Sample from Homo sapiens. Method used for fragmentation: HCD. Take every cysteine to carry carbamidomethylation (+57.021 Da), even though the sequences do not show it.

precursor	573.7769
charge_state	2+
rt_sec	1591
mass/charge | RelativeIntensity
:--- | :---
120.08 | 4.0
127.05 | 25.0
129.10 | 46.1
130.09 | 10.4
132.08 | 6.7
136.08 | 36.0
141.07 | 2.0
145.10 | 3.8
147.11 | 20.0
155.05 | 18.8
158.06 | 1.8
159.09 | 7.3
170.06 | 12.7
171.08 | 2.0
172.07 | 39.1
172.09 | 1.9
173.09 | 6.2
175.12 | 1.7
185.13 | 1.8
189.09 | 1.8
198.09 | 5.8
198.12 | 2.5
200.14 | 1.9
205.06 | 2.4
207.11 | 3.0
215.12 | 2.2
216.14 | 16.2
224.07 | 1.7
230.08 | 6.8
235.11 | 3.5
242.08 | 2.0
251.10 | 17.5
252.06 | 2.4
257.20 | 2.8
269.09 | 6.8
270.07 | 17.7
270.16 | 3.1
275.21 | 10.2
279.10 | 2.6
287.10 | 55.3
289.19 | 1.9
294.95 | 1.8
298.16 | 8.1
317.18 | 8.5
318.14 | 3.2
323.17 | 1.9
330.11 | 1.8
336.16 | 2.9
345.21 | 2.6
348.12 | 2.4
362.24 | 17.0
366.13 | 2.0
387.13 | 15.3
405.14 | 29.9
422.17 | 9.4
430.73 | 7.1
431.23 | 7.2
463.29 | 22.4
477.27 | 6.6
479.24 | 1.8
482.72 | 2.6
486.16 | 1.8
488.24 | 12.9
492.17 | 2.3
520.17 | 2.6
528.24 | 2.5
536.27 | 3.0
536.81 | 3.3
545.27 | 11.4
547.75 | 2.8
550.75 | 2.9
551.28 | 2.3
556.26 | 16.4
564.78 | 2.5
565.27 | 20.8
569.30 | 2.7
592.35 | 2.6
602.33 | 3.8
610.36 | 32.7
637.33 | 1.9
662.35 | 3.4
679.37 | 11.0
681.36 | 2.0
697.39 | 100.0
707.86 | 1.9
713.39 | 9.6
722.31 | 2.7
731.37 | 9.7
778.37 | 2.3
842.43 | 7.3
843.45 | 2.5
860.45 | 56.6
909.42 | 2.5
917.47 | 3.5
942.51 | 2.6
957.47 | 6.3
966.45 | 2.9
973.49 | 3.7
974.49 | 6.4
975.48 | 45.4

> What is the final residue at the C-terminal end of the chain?
Lysine [K].

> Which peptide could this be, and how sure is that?
  GNDYSFTSKK, 0.99

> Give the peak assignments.
147.11 [y1 +K]; 275.21 [y2 +K]; 362.24 [y3 +S]; 463.29 [y4 +T]; 610.36 [y5 +F]; 697.39 [y6 +S]; 860.45 [y7 +Y]; 430.73 [y7^2]; 975.48 [y8 +D]; 488.24 [y8^2]; 545.27 [y9^2 +N]; 172.07 [b2 +GN]; 287.10 [b3 +D]; 129.10 [y1-H2O]; 130.09 [y1-NH3]; 257.20 [y2-H2O]; 345.21 [y3-NH3]; 592.35 [y5-H2O]; 679.37 [y6-H2O]; 957.47 [y8-H2O]; 479.24 [y8-H2O^2]; 155.05 [b2-NH3]; 269.09 [b3-H2O]; 270.07 [b3-NH3]; 520.17 [b5-NH3]; 564.78 [p-H2O^2]; 565.27 [p-NH3^2]; 171.08 [internal TS-H2O]; 189.09 [internal TS]; 198.12 [internal SK-H2O]; 207.11 [internal SF-CO]; 216.14 [internal SK]; 230.08 [internal ND]; 235.11 [internal SF]; 251.10 [internal YS]; 279.10 [internal DY]; 317.18 [internal TSK]; 318.14 [internal SFT-H2O]; 336.16 [internal SFT]; 348.12 [internal DYS-H2O]; 366.13 [internal DYS]; 120.08 [immonium F]; 136.08 [immonium Y]; 431.23 [y7^2 M+1]

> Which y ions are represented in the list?
y1, y2, y3, y4, y5, y6, y7, y8 and y9.